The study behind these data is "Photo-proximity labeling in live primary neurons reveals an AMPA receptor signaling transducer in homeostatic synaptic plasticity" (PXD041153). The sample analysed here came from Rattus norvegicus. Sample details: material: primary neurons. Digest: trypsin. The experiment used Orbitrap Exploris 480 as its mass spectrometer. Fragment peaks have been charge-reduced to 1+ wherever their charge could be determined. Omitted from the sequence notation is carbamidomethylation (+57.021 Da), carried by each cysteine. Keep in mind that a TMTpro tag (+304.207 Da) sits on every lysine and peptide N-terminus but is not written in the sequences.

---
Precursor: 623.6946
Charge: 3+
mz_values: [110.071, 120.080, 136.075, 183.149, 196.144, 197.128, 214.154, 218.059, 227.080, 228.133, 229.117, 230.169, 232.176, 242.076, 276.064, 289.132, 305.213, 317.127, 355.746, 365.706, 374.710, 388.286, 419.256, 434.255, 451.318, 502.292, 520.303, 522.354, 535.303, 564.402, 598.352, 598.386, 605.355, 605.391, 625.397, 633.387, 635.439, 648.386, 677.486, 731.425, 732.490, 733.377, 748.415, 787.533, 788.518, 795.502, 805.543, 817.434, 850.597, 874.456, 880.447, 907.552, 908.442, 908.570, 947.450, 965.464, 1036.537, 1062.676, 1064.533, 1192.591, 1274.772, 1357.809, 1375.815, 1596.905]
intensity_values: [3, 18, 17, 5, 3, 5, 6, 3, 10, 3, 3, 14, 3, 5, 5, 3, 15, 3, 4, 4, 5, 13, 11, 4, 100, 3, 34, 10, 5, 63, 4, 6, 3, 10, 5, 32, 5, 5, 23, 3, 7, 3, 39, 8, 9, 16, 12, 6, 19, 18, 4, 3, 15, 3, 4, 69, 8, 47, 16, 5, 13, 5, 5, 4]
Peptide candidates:
  NTLDCGVQILK - confident
PTMs: only the fixed ones; Theoretical neutral mass: 1868.0687 Da; Taxon: Rattus norvegicus; Precursor neutral mass: 1868.062 Da; Residues the ladder does not order: none
Labelled peaks:
218.059  int(CG)
228.133  int(VQ)
229.117  int(LD)
276.064  int(DC)
305.213  intact tag
317.127  int(CGV)
419.256  b1+
451.318  y1+
502.292  b2-H2O+
520.303  b2+
564.402  y2+
605.391  a3+
633.387  b3+
677.486  y3+
748.415  b4+
787.533  y4-H2O+
788.518  y4-NH3+
805.543  y4+
880.447  a5+
908.442  b5+
947.450  b6-H2O+
965.464  b6+
1036.537  a7+
1064.533  b7+
1192.591  b8+